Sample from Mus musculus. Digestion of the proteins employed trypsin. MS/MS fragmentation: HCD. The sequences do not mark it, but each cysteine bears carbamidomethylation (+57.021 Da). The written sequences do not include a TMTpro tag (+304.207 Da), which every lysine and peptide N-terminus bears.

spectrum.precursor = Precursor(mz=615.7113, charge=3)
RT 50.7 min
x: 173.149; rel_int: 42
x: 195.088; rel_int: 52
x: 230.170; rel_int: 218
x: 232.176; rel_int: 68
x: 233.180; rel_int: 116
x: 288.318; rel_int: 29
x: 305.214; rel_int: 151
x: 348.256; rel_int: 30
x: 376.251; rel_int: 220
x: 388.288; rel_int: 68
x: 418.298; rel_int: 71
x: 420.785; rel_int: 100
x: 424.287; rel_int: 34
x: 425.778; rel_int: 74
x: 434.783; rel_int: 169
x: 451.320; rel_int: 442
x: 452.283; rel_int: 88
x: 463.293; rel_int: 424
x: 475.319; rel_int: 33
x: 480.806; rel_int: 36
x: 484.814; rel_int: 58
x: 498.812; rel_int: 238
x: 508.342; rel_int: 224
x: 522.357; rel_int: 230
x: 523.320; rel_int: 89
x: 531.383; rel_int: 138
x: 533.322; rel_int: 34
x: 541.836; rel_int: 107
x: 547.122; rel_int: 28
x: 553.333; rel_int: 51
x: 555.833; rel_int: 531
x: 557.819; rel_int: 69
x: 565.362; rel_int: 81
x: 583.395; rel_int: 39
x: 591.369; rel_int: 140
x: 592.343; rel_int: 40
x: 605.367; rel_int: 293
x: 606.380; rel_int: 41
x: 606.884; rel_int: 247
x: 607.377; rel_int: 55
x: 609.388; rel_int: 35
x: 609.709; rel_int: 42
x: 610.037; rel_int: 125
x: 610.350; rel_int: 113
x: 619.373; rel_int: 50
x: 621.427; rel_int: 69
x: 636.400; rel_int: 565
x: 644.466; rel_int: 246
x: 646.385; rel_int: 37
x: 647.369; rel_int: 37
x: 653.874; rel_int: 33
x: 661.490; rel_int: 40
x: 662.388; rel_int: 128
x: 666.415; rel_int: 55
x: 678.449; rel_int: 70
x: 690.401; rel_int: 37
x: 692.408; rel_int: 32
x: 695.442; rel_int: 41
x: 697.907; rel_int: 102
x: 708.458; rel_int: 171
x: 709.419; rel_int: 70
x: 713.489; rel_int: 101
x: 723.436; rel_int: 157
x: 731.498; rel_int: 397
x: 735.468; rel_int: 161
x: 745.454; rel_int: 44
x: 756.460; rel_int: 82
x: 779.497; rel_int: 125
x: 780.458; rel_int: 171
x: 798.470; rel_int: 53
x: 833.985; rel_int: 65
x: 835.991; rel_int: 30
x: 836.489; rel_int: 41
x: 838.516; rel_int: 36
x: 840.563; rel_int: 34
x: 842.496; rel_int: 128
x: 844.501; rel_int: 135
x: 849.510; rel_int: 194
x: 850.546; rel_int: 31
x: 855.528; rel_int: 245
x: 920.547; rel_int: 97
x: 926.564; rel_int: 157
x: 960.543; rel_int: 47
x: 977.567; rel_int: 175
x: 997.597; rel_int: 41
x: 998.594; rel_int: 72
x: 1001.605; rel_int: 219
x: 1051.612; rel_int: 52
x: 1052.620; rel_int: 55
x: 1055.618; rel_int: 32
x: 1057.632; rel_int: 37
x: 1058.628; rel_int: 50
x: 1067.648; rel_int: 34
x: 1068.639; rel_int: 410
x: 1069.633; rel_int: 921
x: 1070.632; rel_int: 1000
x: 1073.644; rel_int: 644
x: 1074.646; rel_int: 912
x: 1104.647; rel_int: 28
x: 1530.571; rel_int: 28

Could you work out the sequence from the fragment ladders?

Since the precursor at m/z 615.7113 has charge 3+, its neutral mass is 1844.112 Da.

Reading from the C-terminal end, the y series starts at water plus a proton (19.018):
y1 451.320: +432.302 = K(+304.21)
y2 522.357: +71.037 = A
y3 636.400: +114.043 = N
y4 735.468: +99.068 = V
y5 849.510: +114.042 = N
y6 920.547: +71.037 = A
y7 977.567: +57.020 = G
Remainder from the last y ion to MH+: 867.55 = a gap that fits K(+304.21) + M, after taking off the terminal +304.21 (order open)

b series, N-terminal residue first, counted from a proton (1.007):
b1 418.298: +417.291 = L/I with the terminal +304.21
b2 531.383: +113.085 = L/I
b3 644.466: +113.083 = L/I
b4 731.498: +87.032 = S

Between the cleavages of b 731.498 and y 977.567, by the precursor mass: 137.06 = H

The match is the peptide LLLSHGANVNAK. Its calculated mass is 1844.113 Da. These steps cannot tell L from I.

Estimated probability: 0.99
Ion assignments: 636.40 (y3), 555.83 (b8^2), 451.32 (y1), 463.29 (b6^2), 731.50 (b4), 605.37 (b9^2), 644.47 (b3), 498.81 (b7^2), 522.36 (y2), 849.51 (y5), 977.57 (y7), 434.78 (b5^2), 735.47 (y4), 305.21 (intact tag), 531.38 (b2), 662.39 (b10^2), 610.04 (p-NH3^3), 697.91 (b11^2), 713.49 (b4-H2O), 920.55 (y6), 425.78 (b5-H2O^2), 418.30 (b1), 557.82 (y8^2), 619.37 (y3-NH3), 960.54 (y7-NH3), 609.71 (p-H2O^3), 653.87 (b10-NH3^2), 850.55 (b5-H2O)